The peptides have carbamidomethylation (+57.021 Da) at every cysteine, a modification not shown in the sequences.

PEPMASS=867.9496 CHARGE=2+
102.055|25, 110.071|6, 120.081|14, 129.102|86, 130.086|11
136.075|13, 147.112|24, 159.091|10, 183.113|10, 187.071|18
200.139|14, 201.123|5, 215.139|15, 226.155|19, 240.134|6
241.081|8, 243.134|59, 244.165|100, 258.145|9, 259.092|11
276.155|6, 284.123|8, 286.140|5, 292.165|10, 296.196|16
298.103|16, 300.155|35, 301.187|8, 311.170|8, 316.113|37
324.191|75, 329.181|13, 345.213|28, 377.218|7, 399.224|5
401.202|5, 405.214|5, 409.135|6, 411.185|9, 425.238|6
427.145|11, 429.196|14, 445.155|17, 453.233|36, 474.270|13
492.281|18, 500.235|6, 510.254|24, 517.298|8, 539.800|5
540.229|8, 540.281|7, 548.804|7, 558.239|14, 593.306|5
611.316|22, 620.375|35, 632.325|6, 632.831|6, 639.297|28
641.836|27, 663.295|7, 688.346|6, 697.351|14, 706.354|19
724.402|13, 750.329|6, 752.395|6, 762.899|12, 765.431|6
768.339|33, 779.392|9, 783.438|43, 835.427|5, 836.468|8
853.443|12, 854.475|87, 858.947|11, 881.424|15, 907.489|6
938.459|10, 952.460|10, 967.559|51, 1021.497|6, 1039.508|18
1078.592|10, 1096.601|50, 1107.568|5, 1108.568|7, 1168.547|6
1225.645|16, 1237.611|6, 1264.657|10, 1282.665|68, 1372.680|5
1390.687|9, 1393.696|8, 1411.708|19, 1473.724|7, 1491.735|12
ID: (-17.03)-QVLEGEEIAYKFTPK (prob. 99%)
Mods: cyclisation to pyroglutamate on the N-terminus
Calculated mass: 1733.8876 Da
Precursor mass error: -1.7 ppm
Matched intensity: 81%
Cleavages seen: 13 of 14
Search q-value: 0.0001
Source protein: Lamin-B2 (LMNB2, Q03252)
Location: 506-520
Neutral mass: 1733.885 Da
Labelled peaks: immonium E (102.055) | immonium F (120.081) | y1-H2O (129.102) | y1-NH3 (130.086) | immonium Y (136.075) | y1 (147.112) | a2 (183.113) | int. EG (187.071) | int. LE-CO (215.139) | y2-H2O (226.155) | int. EE-H2O (241.081) | int. LE (243.134) | y2 (244.165) | int. EE (259.092) | int. YK (292.165) | a3 (296.196) | int. EGE-H2O (298.103) | int. LEG (300.155) | int. EGE (316.113) | b3 (324.191) | y3 (345.213) | int. KFT (377.218) | int. VLEG (399.224) | a4 (425.238) | int. LEGE (429.196) | int. EGEE (445.155) | b4 (453.233) | y4-H2O (474.270) | y4 (492.281) | b5 (510.254) | y9-H2O++ (539.800) | int. YKFT (540.281) | y9++ (548.804) | y5 (620.375) | y11-H2O++ (632.831) | b6 (639.297) | y11++ (641.836) | y12-H2O++ (697.351) | y12++ (706.354) | b7-H2O (750.329) | y13++ (762.899) | y6-H2O (765.431) | b7 (768.339) | y6 (783.438) | y7-H2O (836.468) | y7 (854.475) | p-H2O++ (858.947) | b8 (881.424) | b9 (952.460) | y8 (967.559) | y9-H2O (1078.592) | y9 (1096.601) | y10 (1225.645) | y11-H2O (1264.657) | y11 (1282.665) | b12-H2O (1372.680) | b12 (1390.687) | y12-H2O (1393.696) | y12 (1411.708) | b13-H2O (1473.724) | b13 (1491.735)

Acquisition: Sample origin: Homo sapiens. Experimental condition: material: right atrium biopsy; clinical group: mitral valve regurgitation; fraction: 3. Enzyme used for proteolysis: trypsin. Which instrument and fragmentation? Q Exactive and HCD.